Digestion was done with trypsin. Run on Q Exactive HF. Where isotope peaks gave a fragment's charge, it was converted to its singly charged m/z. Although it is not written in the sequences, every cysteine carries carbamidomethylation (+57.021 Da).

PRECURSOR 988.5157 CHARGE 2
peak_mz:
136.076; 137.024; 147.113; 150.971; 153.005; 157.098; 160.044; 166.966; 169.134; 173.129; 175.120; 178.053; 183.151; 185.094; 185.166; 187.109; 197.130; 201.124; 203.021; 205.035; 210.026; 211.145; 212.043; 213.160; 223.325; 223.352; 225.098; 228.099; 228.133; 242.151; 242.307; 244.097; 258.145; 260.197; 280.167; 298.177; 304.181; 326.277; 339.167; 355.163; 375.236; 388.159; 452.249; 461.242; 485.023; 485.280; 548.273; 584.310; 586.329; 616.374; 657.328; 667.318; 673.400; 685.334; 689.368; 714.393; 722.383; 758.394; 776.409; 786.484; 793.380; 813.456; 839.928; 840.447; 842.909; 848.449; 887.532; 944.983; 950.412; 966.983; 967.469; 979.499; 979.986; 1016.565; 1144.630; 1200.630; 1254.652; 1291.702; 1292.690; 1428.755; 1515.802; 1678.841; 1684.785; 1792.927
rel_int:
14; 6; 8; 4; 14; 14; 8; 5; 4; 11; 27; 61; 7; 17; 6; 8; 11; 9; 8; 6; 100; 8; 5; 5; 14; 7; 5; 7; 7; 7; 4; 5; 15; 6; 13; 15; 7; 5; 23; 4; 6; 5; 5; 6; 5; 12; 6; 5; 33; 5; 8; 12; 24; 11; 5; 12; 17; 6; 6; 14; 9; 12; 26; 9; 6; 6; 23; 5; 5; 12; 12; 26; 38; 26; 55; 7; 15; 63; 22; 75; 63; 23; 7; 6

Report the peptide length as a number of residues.
The peptide has 18 residues.

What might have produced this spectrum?
SPIYSHFQETLGGLATVR
ID confidence: 0.99

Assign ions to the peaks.
175.120 y1; 375.236 y3; 616.374 y6; 673.400 y7; 786.484 y8; 887.532 y9; 1016.565 y10; 1144.630 y11; 1291.702 y12; 1428.755 y13; 1515.802 y14; 758.394 y14++; 1678.841 y15; 839.928 y15++; 944.983 y17++; 185.094 b2; 298.177 b3; 461.242 b4; 548.273 b5; 685.334 b6; 280.167 b3-H2O; 667.318 b6-H2O; 842.909 b16-H2O++; 157.098 a2; 979.499 prec-H2O++; 979.986 prec-NH3++; 173.129 int(TV-CO); 183.151 int(PI-CO); 201.124 int(TV); 211.145 int(PI); 225.098 int(SH); 228.133 int(LGG); 242.151 int(GLA); 388.159 int(YSH); 136.076 Imm-Y

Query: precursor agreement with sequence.
That is an error of +0.3 ppm, since the calculated m/z is 988.5154.

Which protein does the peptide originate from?
Metal resistance protein YCF1 (YCF1, P39109, Saccharomyces cerevisiae), residues 1126 to 1143.

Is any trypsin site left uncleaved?
Missed sites: 0.

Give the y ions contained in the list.
y1, y3, y6, y7, y8, y9, y10, y11, y12, y13, y14, y15 and y17.